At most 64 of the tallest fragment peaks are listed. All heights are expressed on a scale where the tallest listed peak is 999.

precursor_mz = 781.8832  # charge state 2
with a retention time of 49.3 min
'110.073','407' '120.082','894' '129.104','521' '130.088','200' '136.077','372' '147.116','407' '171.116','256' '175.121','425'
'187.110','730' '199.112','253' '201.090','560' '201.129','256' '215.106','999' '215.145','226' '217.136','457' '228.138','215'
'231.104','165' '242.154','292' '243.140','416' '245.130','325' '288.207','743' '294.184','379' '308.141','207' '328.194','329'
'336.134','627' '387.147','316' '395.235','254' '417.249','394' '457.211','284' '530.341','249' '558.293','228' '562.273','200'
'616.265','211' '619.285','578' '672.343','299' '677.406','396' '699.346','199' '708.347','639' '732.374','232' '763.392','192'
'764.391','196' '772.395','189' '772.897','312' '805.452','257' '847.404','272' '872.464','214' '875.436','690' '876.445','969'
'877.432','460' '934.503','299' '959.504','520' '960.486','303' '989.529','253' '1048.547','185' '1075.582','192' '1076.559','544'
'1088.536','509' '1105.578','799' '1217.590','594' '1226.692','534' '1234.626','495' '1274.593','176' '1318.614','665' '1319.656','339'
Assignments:
mz,ion
147.116,y1 +K
294.184,y2 +F
395.235,y3 +T
558.293,y4 +Y
672.343,y5 +N
872.464,y7 +SI
959.504,y8 +S
1088.536,y9 +E
1217.590,y10 +E
1318.614,y11 +T
708.347,y12(2+) +P
245.130,b2 +FP
129.104,y1-18
130.088,y1-17
699.346,y12-18(2+)
457.211,b4-18
217.136,a2
120.082,F immonium
136.077,Y immonium
Hits:
1. FPTEESSINYTFK	99%
Elemental formula: C72H103N15O24 | Monoisotopic mass: 1561.7300 Da | Share of listed intensity explained: 31% | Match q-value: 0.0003 | Measured neutral mass: 1561.752 Da | Specificity: one end was not made by the enzyme | Order not shown by the fragments: S7-I8

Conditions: Sample organism: Homo sapiens. Recorded for this sample: strain: HK-2; material: cells; treatment: sodium oxalate. The protein sample was treated with trypsin for digestion. Note that the data were acquired on Q Exactive with HCD fragmentation.